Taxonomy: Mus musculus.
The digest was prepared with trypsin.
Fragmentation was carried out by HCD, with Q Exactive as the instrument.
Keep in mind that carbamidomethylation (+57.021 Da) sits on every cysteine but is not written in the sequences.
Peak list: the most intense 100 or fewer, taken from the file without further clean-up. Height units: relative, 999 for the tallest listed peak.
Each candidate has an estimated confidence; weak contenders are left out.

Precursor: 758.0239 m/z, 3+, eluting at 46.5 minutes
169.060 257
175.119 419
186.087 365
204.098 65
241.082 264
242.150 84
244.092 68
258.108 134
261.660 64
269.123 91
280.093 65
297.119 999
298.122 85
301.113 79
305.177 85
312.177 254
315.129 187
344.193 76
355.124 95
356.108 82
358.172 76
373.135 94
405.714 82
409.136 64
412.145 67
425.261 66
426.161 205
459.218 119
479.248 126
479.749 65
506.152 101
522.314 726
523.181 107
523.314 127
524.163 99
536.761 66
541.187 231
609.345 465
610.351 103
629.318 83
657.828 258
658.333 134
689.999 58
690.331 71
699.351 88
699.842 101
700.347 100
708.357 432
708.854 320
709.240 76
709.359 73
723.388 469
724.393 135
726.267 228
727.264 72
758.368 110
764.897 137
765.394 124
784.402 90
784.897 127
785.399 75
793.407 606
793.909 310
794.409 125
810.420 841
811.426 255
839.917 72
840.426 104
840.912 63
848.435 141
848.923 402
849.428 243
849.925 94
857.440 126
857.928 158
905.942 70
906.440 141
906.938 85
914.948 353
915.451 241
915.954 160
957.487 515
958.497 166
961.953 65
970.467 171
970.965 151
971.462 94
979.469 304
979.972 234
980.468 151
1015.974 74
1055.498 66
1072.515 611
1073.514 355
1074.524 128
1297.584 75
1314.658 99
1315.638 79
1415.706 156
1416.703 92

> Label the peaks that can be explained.
169.060 [b2-H2O], 175.119 [y1], 186.087 [int(GQ)], 244.092 [int(DQ)], 258.108 [int(QE)], 261.660 [y4²⁺], 297.119 [b3-H2O], 298.122 [b3-H2O M+1], 301.113 [int(DQG)], 305.177 [y5²⁺], 312.177 [y2], 315.129 [b3], 344.193 [int(TK[GG])], 355.124 [int(QED-H2O)], 358.172 [int(K[GG]D)], 373.135 [int(QED)], 405.714 [y7²⁺], 425.261 [y3], 426.161 [b4-H2O], 459.218 [int(TK[GG]D)], 479.248 [y8²⁺], 479.749 [y8²⁺ M+1], 522.314 [y4], 523.314 [y4 M+1], 536.761 [y9²⁺], 541.187 [b5-H2O], 609.345 [y5], 610.351 [y5 M+1], 657.828 [y10²⁺], 658.333 [y10²⁺ M+1], 699.351 [y11-H2O²⁺], 699.842 [y11-NH3²⁺], 700.347 [y11-NH3²⁺ M+1], 708.357 [y11²⁺], 708.854 [y11²⁺ M+1], 709.359 [y11²⁺ M+2], 723.388 [y6], 724.393 [y6 M+1], 726.267 [b7-H2O], 764.897 [y12²⁺], 765.394 [y12²⁺ M+1], 784.402 [y13-H2O²⁺], 784.897 [y13-NH3²⁺], 785.399 [y13-NH3²⁺ M+1], 793.407 [y13²⁺], 793.909 [y13²⁺ M+1], 794.409 [y13²⁺ M+2], 810.420 [y7], 811.426 [y7 M+1], 848.435 [y14-H2O²⁺], 848.923 [y14-NH3²⁺], 849.428 [y14-NH3²⁺ M+1], 849.925 [y14-NH3²⁺ M+2], 857.440 [y14²⁺], 905.942 [y15-H2O²⁺], 906.440 [y15-NH3²⁺], 906.938 [y15-NH3²⁺ M+1], 914.948 [y15²⁺], 915.451 [y15²⁺ M+1], 915.954 [y15²⁺ M+2], 957.487 [y8], 958.497 [y8 M+1], 970.467 [y16-H2O²⁺], 970.965 [y16-H2O²⁺ M+1], 971.462 [y16-H2O²⁺ M+2], 979.469 [y16²⁺], 979.972 [y16²⁺ M+1], 980.468 [y16²⁺ M+2], 1055.498 [y9-NH3], 1072.515 [y9], 1073.514 [y9 M+1], 1074.524 [y9 M+2], 1314.658 [y10], 1415.706 [y11], 1416.703 [y11 M+1]

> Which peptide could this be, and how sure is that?
EGQEDQGLTK[GG]DFSNSPLHR
Est. probability: 0.99

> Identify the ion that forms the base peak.
The identity of the m/z 297.119 peak is b3-H2O: the first 3 residues (EGQ), charge 1+ after loss of water.

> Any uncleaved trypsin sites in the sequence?
Zero.

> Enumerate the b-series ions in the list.
b3.